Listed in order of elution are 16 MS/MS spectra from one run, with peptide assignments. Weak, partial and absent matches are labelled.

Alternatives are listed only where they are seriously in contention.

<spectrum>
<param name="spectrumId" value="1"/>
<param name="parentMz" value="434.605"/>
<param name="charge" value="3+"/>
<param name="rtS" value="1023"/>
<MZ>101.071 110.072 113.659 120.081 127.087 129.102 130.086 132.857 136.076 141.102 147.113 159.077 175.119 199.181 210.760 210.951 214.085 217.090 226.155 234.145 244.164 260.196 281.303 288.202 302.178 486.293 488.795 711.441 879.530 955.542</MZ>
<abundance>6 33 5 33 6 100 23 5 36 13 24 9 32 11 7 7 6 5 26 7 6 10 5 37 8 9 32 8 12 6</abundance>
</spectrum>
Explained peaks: 129.102 is y1-H2O, 130.086 is y1-NH3, 147.113 is y1, 260.196 is y2, 486.293 is y4, 488.795 is y9++, 711.441 is y6, 879.530 is y8
Matches: {"VPKPPAPKPELK via the M+1 peak": 0.99}

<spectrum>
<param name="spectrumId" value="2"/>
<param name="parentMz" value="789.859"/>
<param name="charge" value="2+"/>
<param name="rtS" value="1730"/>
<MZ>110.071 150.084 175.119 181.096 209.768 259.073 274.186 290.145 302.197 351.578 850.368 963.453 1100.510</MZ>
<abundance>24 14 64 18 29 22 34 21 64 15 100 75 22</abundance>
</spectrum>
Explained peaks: 110.071 is immonium H, 175.119 is y1, 259.073 is b2-H2O, 290.145 is y2, 850.368 is y7, 963.453 is y8, 1100.510 is y9
Matches: {"EM(ox)VTHLC(cam)SLAEDR via the M+2 peak": 0.90}

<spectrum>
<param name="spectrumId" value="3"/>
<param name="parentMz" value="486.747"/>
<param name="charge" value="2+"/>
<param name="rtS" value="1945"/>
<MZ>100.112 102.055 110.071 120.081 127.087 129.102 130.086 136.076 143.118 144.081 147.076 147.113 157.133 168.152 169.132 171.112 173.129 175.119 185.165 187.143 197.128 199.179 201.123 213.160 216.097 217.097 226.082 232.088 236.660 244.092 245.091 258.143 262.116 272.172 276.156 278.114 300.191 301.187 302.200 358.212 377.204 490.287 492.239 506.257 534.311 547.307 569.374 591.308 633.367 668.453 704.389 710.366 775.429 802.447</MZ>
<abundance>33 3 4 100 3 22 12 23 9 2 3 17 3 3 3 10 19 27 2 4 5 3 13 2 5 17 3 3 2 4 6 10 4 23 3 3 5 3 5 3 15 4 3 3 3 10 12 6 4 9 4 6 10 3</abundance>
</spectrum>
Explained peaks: 102.055 is immonium E, 120.081 is immonium F, 129.102 is y1-H2O, 130.086 is y1-NH3, 136.076 is immonium Y, 143.118 is int GL-CO, 147.113 is y1, 171.112 is int GL, 245.091 is b2-NH3, 258.143 is y2-H2O, 262.116 is b2, 276.156 is y2, 278.114 is int NY, 377.204 is y3, 490.287 is y4, 547.307 is y5, 710.366 is y6
Matches: {"FNYGLTEK via the M+1 peak": 0.99}

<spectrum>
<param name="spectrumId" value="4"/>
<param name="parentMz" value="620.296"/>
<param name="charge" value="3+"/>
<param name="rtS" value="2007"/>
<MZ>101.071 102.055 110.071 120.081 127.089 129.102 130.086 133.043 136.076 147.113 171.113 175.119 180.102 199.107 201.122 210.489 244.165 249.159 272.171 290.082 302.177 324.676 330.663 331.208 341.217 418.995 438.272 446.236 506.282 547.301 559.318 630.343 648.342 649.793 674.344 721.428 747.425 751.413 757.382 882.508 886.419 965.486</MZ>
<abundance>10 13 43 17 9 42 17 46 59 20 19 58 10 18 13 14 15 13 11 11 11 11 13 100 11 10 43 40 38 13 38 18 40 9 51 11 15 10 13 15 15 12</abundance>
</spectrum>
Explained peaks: 101.071 is immonium Q, 102.055 is immonium E, 110.071 is immonium H, 133.043 is immonium C(cam), 171.113 is a2, 175.119 is y1, 199.107 is b2, 290.082 is int C(cam)E, 324.676 is b6++, 331.208 is y3, 446.236 is y4, 547.301 is int PLHQA, 559.318 is y5, 648.342 is b6, 674.344 is y6, 757.382 is y7-CH4SO, 886.419 is y8-CH4SO
Matches: {"TPLHQAVC(cam)EM(ox)DLDGVR via the M+2 peak": 0.99}

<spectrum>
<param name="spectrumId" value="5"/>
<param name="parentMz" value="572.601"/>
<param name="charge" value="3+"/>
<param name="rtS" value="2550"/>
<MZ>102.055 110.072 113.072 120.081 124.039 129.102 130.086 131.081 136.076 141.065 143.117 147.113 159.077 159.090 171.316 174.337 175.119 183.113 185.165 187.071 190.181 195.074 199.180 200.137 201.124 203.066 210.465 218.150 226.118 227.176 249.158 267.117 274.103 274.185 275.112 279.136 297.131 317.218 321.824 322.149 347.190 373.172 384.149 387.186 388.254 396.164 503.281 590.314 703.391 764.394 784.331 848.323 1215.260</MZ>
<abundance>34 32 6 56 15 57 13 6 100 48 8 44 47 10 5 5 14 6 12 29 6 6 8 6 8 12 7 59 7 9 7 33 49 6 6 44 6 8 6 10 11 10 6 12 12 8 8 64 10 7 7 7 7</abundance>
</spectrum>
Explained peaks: 102.055 is immonium E, 110.072 is immonium H, 120.081 is immonium F, 129.102 is y1-H2O, 130.086 is y1-NH3, 136.076 is immonium Y, 147.113 is y1, 159.077 is a2, 187.071 is b2, 200.137 is y2-H2O, 201.124 is y2-NH3, 203.066 is int SD, 218.150 is y2, 274.103 is int SDA, 317.218 is y3, 373.172 is int SDAV, 387.186 is int ISDA, 388.254 is y4, 503.281 is y5, 590.314 is y6, 703.391 is y7, 784.331 is b14++, 848.323 is b7
Matches: {"GETM(ox)HFEYISDAVAK via the M+2 peak": 0.99}

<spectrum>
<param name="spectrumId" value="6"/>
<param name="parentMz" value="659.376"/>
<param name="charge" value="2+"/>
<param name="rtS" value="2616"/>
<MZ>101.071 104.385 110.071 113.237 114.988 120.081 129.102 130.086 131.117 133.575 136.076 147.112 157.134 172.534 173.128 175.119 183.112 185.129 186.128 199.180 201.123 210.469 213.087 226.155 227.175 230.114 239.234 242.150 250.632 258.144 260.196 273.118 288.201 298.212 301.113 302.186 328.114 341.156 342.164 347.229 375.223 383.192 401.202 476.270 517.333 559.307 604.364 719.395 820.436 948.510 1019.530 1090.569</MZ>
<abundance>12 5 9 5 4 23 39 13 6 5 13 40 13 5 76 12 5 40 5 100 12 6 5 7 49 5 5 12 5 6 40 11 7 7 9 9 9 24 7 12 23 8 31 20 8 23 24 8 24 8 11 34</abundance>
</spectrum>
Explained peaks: 101.071 is immonium Q, 129.102 is y1-H2O, 130.086 is y1-NH3, 147.112 is y1, 157.134 is int IA-CO, 173.128 is int LS-CO, 183.112 is int LS-H2O, 185.129 is int IA, 199.180 is a2, 201.123 is int LS, 227.175 is b2, 230.114 is int QT, 258.144 is int SGL, 260.196 is y2, 298.212 is b3, 347.229 is y3, 517.333 is y5, 604.364 is y6, 719.395 is y7, 820.436 is y8, 1019.530 is y10, 1090.569 is y11
Matches: {"LIAAQTDSGLSLK via the M+1 peak": 0.99}

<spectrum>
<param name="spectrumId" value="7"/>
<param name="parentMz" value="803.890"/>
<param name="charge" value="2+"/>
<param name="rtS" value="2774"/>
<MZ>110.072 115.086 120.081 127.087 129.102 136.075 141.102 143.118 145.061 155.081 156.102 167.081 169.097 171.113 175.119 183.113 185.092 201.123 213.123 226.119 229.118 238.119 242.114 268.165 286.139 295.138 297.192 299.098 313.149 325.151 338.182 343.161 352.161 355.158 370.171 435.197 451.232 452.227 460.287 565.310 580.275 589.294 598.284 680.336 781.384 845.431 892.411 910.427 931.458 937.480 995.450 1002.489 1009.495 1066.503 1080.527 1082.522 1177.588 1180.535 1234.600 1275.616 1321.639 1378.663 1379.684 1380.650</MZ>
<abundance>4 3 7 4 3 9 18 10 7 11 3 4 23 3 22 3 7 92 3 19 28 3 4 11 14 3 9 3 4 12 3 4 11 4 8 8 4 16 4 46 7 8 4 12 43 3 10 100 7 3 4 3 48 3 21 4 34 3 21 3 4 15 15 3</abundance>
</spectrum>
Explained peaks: 143.118 is a2, 171.113 is b2, 175.119 is y1, 268.165 is b3, 460.287 is y4, 680.336 is b8-H2O, 931.458 is y8-CH4SO, 1066.503 is y9, 1180.535 is y10
Matches: {"AVPSANASWM(ox)DSVVR via the M+1 peak": 0.65}

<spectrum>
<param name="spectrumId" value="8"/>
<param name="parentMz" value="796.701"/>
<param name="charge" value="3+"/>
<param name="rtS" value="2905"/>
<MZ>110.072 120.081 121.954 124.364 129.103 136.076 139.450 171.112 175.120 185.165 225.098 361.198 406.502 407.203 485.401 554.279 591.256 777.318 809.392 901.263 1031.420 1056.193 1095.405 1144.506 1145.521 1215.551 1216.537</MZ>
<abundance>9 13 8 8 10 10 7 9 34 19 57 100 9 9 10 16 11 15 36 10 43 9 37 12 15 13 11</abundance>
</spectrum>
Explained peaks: 110.072 is immonium H, 171.112 is int VA, 175.120 is y1, 225.098 is b2, 361.198 is y2, 407.203 is b4-H2O, 554.279 is b12++, 591.256 is y4, 777.318 is y6, 809.392 is b9, 1031.420 is y9-CH4SO, 1095.405 is y9, 1144.506 is y10-CH4SO
Matches: {"SHTVAAQGGINAALGNM(ox)GEDDWR via the M+2 peak": 0.90}

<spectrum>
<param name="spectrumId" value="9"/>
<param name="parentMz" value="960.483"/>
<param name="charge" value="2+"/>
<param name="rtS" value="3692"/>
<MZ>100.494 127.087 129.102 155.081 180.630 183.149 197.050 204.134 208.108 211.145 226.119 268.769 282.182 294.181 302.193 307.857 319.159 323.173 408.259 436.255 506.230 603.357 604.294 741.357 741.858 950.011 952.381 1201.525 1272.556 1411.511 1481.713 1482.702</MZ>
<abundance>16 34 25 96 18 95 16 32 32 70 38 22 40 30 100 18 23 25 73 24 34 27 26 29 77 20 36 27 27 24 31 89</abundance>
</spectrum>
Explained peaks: 127.087 is a2, 129.102 is y1-H2O, 155.081 is b2, 204.134 is y2, 208.108 is b3-H2O, 226.119 is b3, 282.182 is int APL, 319.159 is y3, 323.173 is b4, 408.259 is a5, 436.255 is b5, 603.357 is int PLALAH, 604.294 is y6, 741.357 is y14++, 741.858 is y14++ iso1, 1481.713 is y14
Matches: {"GPAPLPLALAHC(cam)DVGEDGK via the M+3 peak": 0.90}

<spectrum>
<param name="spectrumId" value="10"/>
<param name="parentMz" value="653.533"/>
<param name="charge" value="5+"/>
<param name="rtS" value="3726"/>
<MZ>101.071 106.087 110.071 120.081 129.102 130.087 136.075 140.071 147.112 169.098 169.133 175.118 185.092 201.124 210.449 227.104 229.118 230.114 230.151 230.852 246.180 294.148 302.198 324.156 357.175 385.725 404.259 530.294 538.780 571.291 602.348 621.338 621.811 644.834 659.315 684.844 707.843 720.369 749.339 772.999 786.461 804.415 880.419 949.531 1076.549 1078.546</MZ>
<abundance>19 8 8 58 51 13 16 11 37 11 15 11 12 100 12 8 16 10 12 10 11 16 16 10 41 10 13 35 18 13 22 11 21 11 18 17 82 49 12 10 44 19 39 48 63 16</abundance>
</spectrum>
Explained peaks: 101.071 is immonium Q, 110.071 is immonium H, 120.081 is immonium F, 175.118 is y1, 324.156 is int PPE, 357.175 is int QID, 404.259 is y3, 659.315 is y11++, 684.844 is b12++, 707.843 is y12++, 720.369 is b13++, 749.339 is y6, 804.415 is b15++
Matches: {"KLSGDNQLHFVEAPALQPPETQIDDDTKR via the M+1 peak": 0.90}

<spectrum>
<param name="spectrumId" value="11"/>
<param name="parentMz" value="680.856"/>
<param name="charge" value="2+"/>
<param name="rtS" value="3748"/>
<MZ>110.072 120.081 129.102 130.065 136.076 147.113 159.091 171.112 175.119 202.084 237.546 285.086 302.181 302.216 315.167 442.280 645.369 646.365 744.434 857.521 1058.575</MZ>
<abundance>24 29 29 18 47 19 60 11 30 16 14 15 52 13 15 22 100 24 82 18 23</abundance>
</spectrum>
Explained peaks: 159.091 is immonium W, 171.112 is int GL, 175.119 is y1, 202.084 is int SN, 315.167 is int SNL, 645.369 is y7, 744.434 is y8, 857.521 is y9
Matches: {"WDSNLVSGGGLVR via the M+1 peak": 0.90}

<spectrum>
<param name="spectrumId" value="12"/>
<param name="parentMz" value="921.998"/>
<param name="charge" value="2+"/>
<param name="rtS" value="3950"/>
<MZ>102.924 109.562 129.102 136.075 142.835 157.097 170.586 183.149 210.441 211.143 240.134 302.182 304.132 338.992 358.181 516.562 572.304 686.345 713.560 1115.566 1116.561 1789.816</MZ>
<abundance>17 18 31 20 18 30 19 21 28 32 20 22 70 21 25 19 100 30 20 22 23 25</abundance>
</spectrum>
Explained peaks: 129.102 is a2, 157.097 is b2, 183.149 is int PI-CO, 211.143 is int PI, 240.134 is b3-CH4SO, 304.132 is b3, 358.181 is int M(ox)PI, 572.304 is y5, 686.345 is y6, 1115.566 is y11, 1116.561 is y11 iso1
Matches: {"GVM(ox)PILVGTGTINPDNVK via the M+2 peak": 0.90}

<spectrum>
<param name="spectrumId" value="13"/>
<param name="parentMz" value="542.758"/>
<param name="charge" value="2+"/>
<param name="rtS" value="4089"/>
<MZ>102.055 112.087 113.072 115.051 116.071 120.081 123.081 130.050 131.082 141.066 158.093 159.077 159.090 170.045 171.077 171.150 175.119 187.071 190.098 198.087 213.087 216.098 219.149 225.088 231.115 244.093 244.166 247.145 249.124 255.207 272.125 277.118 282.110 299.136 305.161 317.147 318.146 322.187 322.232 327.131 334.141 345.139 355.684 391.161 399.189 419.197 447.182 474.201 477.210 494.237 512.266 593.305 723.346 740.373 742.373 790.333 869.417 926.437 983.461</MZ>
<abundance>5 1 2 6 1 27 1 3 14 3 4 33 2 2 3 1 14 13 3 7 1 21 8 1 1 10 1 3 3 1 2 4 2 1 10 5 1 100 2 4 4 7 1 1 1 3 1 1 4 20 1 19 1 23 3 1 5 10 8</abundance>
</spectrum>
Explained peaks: 102.055 is immonium E, 112.087 is immonium R-NH3, 115.051 is int GG, 120.081 is immonium F, 131.082 is a2, 141.066 is b2-H2O, 158.093 is y1-NH3, 159.077 is b2, 175.119 is y1, 187.071 is int GE, 198.087 is b3-H2O, 216.098 is b3, 219.149 is int FV-CO, 244.093 is int GGE, 247.145 is int FV, 249.124 is int EF-CO, 272.125 is int VGD, 277.118 is int EF, 305.161 is y2-NH3, 317.147 is a4, 322.187 is y2, 327.131 is b4-H2O, 334.141 is int GEF, 345.139 is b4, 391.161 is int GGEF, 474.201 is b5-H2O, 477.210 is y4-NH3, 494.237 is y4, 593.305 is y5, 723.346 is y6-NH3, 740.373 is y6, 869.417 is y7, 926.437 is y8, 983.461 is y9
Matches: {"TGGEFVGDFR": 0.99}

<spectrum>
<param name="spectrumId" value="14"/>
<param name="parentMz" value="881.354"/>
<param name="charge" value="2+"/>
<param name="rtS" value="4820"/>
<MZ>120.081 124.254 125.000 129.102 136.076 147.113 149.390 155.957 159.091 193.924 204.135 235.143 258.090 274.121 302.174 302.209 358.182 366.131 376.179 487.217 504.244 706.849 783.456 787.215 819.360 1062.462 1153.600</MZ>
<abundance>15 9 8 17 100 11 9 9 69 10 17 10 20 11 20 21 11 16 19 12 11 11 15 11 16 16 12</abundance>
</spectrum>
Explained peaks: 129.102 is y1-H2O, 136.076 is immonium Y, 147.113 is y1, 159.091 is immonium W, 204.135 is y2, 366.131 is b3, 376.179 is y4, 487.217 is y5-NH3, 504.244 is y5, 819.360 is y7, 1062.462 is y9
Matches: {"YSDWM(ox)GWWEQGDGK via the M+1 peak": 0.99}

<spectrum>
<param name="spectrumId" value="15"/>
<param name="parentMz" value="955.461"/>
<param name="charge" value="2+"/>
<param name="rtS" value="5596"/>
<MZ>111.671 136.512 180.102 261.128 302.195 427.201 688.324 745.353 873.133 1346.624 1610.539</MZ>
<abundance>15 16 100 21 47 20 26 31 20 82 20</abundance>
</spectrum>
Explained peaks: 261.128 is b2, 688.324 is y5, 745.353 is y6, 1346.624 is y11
Matches: {"LM(ox)TTVPLEDFGPWEEK via the M+2 peak": 0.90}

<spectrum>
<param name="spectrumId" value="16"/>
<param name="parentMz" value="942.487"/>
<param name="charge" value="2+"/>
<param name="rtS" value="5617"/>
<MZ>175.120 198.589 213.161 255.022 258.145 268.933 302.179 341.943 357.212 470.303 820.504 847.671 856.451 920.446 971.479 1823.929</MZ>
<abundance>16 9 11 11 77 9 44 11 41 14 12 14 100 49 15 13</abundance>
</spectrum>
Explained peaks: 175.120 is y1, 213.161 is int LV, 258.145 is b3, 357.212 is b4, 470.303 is b5, 856.451 is y8-CH4SO, 920.446 is y8, 971.479 is y9-CH4SO
Matches: {"SGLVLYTLDPM(ox)LATTDR via the M+2 peak": 0.90}

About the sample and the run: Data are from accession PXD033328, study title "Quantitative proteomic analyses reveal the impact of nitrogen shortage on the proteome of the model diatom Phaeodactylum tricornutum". organism=Phaeodactylum tricornutum. Conditions of this sample: strain: Pt1 CCMP2561; material: cells; time: 7 days. The protease used was trypsin. Acquisition: HCD on Q Exactive HF.